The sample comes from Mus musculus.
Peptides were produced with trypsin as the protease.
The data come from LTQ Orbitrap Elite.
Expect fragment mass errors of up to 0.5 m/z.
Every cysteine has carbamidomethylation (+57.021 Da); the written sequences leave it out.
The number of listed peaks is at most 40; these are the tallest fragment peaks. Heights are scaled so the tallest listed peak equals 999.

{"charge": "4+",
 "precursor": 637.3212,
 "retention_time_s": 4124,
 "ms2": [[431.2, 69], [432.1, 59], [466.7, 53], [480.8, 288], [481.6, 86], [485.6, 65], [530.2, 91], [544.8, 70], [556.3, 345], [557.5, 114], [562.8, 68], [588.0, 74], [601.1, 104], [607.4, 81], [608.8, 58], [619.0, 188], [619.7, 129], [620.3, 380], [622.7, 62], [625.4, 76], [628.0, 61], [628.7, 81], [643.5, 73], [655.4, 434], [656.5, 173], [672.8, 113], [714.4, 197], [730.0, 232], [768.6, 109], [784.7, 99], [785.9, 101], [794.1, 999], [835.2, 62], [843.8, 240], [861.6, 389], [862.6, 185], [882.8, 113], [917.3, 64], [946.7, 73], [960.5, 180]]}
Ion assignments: y5 (556.3), y5 M+1 (557.5), b6-H2O (625.4), b6 (643.5), y6 (655.4), y6 M+1 (656.5), y12++ (672.8), b7 (714.4), y13++ (730.0), y7 (768.6), y14++ (794.1), y15++ (843.8), b8 (861.6), b8 M+1 (862.6), y8 (882.8), b17++ (946.7), b9 (960.5)
Shortlist:
- LQQSGEAFVQDDSCVNIVAQLPK [almost certain, 99%]
PTMs: only the fixed ones | Chemical formula: C109H176N30O38S | Theoretical neutral mass: 2545.2483 Da | Precursor mass error: +2.9 ppm | Intensity explained: 63% | Bond coverage: 10 of 22 | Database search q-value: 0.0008 | From protein: Lysine-specific demethylase 3A (Kdm3a, Q6PCM1) | Location: 523-545 | Species: Mus musculus | Precursor neutral mass: 2545.256 Da | Residues the ladder does not order: L1-E6, D12-V15, A19-K23